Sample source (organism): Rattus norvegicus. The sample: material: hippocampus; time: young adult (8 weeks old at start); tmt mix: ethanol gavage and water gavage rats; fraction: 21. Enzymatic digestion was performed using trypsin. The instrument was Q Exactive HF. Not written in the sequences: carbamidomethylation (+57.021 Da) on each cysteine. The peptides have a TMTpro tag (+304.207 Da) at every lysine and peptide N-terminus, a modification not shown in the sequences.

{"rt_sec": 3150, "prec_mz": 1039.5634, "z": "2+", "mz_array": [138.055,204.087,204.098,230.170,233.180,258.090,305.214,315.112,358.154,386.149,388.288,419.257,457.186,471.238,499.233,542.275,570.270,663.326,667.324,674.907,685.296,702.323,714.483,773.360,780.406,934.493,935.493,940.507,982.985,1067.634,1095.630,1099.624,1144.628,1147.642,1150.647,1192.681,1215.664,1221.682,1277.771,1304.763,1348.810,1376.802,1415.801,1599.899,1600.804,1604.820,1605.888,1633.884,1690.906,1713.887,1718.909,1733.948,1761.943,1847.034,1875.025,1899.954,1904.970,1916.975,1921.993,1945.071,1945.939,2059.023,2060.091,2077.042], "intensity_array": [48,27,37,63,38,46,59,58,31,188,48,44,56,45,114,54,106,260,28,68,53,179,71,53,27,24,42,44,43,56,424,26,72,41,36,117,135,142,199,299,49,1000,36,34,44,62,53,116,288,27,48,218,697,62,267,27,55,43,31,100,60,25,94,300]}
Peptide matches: {"NEDKPIAPCGAIAN": 0.99}
Chemical formula: C77[13C]14H150N20[15N]4O28S; Explained intensity: 64%; Cleavages seen: 10 of 13; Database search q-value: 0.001; Species: Rattus norvegicus; Measured neutral mass: 2077.112 Da; Order not shown by the fragments: E2-D3, P8-C9, A13-N14
Labelled peaks: 204.098 = y2 +AN; 702.323 = y7; 773.360 = y8 +A; 1415.801 = y11 +KPI; 419.257 = b1 +N; 663.326 = b3 +ED; 1095.630 = b4 +K; 1192.681 = b5 +P; 1376.802 = b7 +IA; 1633.884 = b9 +PC; 1690.906 = b10 +G; 1761.943 = b11 +A; 1875.025 = b12 +I; 685.296 = y7-NH3; 1067.634 = a4; 1348.810 = a7; 1605.888 = a9; 1733.948 = a11; 1847.034 = a12; 258.090 = internal PC; 315.112 = internal PCG; 386.149 = internal APCG; 499.233 = internal PCGAI; 570.270 = internal PCGAIA; 714.483 = internal KPIA; 305.214 = intact tag